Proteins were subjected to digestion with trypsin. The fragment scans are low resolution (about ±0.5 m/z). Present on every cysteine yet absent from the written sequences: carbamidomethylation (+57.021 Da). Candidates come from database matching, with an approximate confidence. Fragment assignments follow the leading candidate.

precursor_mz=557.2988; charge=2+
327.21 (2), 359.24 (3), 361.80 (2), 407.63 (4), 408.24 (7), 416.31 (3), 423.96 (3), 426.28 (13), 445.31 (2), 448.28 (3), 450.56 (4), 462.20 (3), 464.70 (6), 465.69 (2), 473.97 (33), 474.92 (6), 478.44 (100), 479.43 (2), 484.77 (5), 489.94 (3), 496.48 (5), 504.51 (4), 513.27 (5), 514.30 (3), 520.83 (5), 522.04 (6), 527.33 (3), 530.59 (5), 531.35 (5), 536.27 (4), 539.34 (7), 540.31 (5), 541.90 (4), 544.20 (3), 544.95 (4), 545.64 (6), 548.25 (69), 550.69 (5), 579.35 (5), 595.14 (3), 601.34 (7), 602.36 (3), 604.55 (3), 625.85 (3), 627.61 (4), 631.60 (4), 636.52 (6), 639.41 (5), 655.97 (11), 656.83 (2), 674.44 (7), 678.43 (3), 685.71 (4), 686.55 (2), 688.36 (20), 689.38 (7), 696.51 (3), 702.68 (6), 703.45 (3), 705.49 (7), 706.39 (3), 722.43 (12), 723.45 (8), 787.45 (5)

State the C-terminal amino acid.
R (arginine).

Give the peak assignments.
m/z 478.44: y(9)++
m/z 548.25: prec-H2O++
m/z 688.36: y(6)
m/z 426.28: b(5)
m/z 689.38: y(6) 13C
m/z 601.34: y(5)
m/z 408.24: b(5)-H2O
m/z 513.27: b(6)
m/z 787.45: y(7)
m/z 602.36: y(5) 13C
m/z 327.21: b(4)

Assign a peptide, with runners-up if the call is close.
ASPAVSPDTLR (prob. 99%)